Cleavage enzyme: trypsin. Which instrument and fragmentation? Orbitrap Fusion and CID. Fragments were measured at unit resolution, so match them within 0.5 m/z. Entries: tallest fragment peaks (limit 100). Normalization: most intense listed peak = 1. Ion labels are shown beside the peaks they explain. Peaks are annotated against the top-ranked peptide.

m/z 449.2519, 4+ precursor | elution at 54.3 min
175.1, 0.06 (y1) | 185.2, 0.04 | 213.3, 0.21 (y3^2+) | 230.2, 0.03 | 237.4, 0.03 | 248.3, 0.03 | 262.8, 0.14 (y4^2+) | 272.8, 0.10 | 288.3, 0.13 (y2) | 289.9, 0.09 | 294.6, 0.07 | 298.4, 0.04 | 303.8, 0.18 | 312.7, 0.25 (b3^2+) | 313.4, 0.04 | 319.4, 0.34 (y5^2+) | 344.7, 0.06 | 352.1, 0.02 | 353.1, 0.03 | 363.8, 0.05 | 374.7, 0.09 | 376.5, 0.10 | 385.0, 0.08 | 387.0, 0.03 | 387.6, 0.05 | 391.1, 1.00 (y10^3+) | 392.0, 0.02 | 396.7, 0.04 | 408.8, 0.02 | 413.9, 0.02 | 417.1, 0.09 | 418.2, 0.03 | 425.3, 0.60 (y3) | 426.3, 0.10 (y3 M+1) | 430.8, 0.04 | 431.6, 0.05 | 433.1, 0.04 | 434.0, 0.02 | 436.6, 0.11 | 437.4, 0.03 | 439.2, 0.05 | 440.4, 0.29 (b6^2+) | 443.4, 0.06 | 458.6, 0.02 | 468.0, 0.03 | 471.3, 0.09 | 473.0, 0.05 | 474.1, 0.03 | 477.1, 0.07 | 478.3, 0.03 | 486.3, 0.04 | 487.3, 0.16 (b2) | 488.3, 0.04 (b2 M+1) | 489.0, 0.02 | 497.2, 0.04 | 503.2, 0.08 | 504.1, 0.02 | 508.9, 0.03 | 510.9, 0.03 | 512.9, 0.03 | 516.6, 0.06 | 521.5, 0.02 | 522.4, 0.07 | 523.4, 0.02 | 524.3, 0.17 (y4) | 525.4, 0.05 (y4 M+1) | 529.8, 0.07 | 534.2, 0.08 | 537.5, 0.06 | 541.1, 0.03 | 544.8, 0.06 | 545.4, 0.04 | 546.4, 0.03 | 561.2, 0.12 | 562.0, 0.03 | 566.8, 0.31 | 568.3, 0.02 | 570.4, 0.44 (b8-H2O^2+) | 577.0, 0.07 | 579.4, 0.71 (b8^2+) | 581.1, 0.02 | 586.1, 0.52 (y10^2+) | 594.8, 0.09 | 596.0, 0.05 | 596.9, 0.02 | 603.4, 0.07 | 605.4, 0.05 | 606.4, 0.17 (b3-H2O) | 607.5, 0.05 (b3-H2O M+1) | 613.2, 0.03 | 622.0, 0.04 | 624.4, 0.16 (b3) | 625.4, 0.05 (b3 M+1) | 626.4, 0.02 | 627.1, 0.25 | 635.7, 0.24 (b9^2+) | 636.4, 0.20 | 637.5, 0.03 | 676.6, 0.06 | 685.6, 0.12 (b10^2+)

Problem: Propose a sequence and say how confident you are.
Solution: EK(tmt)HPGTYDIVHIR, probability 99%